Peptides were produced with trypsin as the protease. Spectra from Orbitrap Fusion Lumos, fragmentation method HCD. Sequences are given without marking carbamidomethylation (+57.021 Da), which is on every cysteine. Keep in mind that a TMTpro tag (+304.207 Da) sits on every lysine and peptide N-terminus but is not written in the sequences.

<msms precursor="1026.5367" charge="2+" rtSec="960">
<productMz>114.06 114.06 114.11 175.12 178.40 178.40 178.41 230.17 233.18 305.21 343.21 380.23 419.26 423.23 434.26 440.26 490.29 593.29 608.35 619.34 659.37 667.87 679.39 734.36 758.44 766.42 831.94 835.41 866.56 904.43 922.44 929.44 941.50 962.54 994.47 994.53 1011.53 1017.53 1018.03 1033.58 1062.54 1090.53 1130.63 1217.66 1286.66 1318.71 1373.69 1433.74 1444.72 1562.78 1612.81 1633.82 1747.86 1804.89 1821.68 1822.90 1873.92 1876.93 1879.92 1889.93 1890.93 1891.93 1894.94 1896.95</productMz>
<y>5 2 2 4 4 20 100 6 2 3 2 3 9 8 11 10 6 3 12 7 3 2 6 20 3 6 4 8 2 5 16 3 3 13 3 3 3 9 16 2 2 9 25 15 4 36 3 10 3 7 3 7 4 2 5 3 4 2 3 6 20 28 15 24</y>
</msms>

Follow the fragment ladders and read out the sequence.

The precursor's neutral mass is 2051.059 Da, given m/z 1026.5367 and charge 2+.

Beginning at water plus a proton (19.018), read the y ions from the C-terminus:
y1 175.12: +156.10 = R
y3 343.21: +168.09 = a gap, perhaps A + P
y4 440.26: +97.05 = P
y6 608.35: +168.09 = a gap, perhaps A + P
y7 679.39: +71.04 = A
y8 766.42: +87.03 = S
y10 962.54: +196.12 = a gap, perhaps P + V
y11 1033.58: +71.04 = A
y12 1130.63: +97.05 = P
y13 1217.66: +87.03 = S
y14 1318.71: +101.05 = T
y15 1433.74: +115.03 = D
y16 1562.78: +129.04 = E
y17 1633.82: +71.04 = A
The whole peptide (MH+) lies 418.25 above the last y ion, matching N with the terminal +304.21

b series, read from the N-terminus, starting from a proton (1.007):
b1 419.26: +418.25 = N with the terminal +304.21
b2 490.29: +71.03 = A
b3 619.34: +129.05 = E
b4 734.36: +115.02 = D
b5 835.41: +101.05 = T
b6 922.44: +87.03 = S
b8 1090.53: +168.09 = a gap, perhaps A + P
b10 1286.66: +196.13 = a gap, perhaps P + V
b11 1373.69: +87.03 = S
b12 1444.72: +71.03 = A
b14 1612.81: +168.09 = a gap, perhaps A + P

The steps fix NAEDTSPA<gap 196.13>SA<gap 168.09>P<gap 168.09>R, where a mass stands for residues that they leave open.

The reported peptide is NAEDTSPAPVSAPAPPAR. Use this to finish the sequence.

196.13 = PV (calculated 196.121)
168.09 = PA (calculated 168.090)
168.09 = PA (calculated 168.090)
Calculated mass 2051.061 Da; observed 2051.059 Da.

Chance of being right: 99%
Fragment ions: {"y14": 1318.71, "y12": 1130.63, "b4": 734.36, "b6": 922.44, "prec-NH3^2": 1018.03, "y13": 1217.66, "y10": 962.54, "y6": 608.35, "y15": 1433.74, "y4": 440.26, "prec-H2O^2": 1017.53, "b1": 419.26, "b8": 1090.53, "b5": 835.41, "y4-NH3": 423.23, "b3": 619.34, "y16": 1562.78, "y17": 1633.82, "b2": 490.29, "y8": 766.42, "y7": 679.39, "b6-H2O": 904.43, "b10": 1286.66, "y1": 175.12, "b12": 1444.72, "b14": 1612.81, "b11": 1373.69, "cleaved tag": 305.21, "y11": 1033.58, "a8": 1062.54, "y3": 343.21}